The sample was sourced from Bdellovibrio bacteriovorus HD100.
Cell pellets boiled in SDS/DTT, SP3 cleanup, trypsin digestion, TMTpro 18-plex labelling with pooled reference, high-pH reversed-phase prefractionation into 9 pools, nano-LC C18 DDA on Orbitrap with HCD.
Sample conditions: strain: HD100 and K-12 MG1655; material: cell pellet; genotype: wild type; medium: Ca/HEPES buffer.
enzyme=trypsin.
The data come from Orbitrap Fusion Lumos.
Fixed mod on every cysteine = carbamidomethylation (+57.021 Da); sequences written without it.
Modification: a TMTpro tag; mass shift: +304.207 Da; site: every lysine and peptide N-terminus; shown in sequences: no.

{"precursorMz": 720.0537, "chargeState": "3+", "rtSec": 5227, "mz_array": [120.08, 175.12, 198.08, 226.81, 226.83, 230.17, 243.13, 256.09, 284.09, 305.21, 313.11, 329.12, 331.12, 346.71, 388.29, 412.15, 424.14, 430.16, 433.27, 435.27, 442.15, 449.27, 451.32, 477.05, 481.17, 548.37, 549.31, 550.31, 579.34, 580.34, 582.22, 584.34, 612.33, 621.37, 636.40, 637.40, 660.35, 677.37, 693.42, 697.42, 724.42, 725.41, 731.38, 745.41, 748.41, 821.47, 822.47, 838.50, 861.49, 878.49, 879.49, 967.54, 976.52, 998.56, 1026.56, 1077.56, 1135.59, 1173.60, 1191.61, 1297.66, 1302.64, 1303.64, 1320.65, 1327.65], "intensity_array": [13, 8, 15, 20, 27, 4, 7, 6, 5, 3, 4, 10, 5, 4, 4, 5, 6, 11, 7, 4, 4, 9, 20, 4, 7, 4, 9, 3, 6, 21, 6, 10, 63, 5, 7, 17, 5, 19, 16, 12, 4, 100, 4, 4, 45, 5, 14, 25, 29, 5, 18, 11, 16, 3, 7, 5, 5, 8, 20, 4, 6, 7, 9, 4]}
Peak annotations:
175.12	y1 +R
435.27	y3 +FL
549.31	y4 +N
677.37	y5 +Q
748.41	y6 +A
861.49	y7 +I
976.52	y8 +D
1077.56	y9 +T
1191.61	y11 +GG
1320.65	y12 +E
449.27	b2 +SG
612.33	b3 +Y
725.41	b4 +L
838.50	b5 +L
967.54	b6 +E
1297.66	b10
660.35	y5-NH3
731.38	y6-NH3
1173.60	y11-H2O
1302.64	y12-H2O
584.34	a3
697.42	a4
243.13	int(LE)
331.12	int(GGTD)
120.08	imm(F)
305.21	tag ion
1303.64	y12-H2O isotope
Putative peptide: SGYLLEGGTDIAQNFLR 0.99
Modifications: only the fixed ones
Error: +0.1 ppm
Explained intensity: 59%
From protein: VWFA domain-containing protein (Bd3132, Q6MIM2)
Protein positions: 401-417
Organism: Bdellovibrio bacteriovorus